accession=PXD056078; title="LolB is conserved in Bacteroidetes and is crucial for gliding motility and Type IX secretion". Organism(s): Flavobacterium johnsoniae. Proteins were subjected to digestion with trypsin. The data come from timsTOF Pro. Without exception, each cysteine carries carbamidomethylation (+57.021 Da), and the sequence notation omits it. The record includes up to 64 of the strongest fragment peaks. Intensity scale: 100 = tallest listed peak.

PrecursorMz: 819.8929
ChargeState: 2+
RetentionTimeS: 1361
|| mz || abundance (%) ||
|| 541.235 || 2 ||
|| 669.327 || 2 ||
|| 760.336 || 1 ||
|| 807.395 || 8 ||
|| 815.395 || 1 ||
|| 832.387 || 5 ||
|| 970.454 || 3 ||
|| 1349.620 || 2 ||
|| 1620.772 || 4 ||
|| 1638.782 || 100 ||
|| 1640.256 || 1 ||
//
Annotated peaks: 807.395 is y8 | 970.454 is y9 +Y | 669.327 is b5 | 832.387 is b6 +Y | 1638.782 is prec
Plausible peptides:
1. KYFTEYPAGSGQYK: 60%
Observed mass: 1637.771 Da